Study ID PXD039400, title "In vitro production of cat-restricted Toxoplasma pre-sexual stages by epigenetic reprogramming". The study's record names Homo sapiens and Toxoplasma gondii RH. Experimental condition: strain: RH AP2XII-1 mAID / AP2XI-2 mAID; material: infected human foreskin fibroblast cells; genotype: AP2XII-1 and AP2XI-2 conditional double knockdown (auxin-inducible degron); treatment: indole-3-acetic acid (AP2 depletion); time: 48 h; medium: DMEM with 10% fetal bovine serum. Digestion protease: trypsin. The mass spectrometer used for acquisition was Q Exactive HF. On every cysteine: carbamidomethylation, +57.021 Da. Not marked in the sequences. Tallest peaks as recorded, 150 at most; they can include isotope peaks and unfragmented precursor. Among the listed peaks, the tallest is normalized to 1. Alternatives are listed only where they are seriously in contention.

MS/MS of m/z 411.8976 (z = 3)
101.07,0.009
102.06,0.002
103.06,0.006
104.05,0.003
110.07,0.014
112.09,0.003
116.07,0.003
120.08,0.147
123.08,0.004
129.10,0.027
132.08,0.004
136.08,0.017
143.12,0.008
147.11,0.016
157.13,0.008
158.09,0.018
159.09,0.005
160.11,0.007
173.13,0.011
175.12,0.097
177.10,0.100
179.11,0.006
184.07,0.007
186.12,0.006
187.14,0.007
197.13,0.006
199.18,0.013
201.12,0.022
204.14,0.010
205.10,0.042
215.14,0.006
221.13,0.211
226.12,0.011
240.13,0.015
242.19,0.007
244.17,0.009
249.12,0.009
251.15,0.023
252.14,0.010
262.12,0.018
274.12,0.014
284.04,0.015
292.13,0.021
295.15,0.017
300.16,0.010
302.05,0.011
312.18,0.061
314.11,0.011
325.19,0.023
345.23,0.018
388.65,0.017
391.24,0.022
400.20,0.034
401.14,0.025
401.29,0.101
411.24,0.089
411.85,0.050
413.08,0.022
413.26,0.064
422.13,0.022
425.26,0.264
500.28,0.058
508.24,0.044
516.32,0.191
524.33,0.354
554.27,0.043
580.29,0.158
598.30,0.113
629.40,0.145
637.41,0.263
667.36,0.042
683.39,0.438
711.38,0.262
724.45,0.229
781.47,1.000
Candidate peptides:
1. TFGFGSLVLHR [confident]
Mods: none
Theoretical neutral mass: 1232.6666 Da
Bond coverage: 8 of 10
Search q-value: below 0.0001
Precursor neutral mass: 1232.671 Da
Order not shown by the fragments: T1-F2, G3-F4
Assigned peaks: H immonium (110.07) | R-NH3 immonium (112.09) | F immonium (120.08) | y1-NH3+ (158.09) | int(SL-CO) (173.13) | y1+ (175.12) | int(FG-CO) (177.10) | int(SL) (201.12) | int(FG) (205.10) | a2+ (221.13) | b2+ (249.12) | int(LH) (251.15) | int(GFG) (262.12) | int(FGS-H2O) (274.12) | int(FGS) (292.13) | y2-NH3+ (295.15) | y2+ (312.18) | y7++ (391.24) | y3+ (425.26) | y4+ (524.33) | y5+ (637.41) | y6+ (724.45) | y7+ (781.47)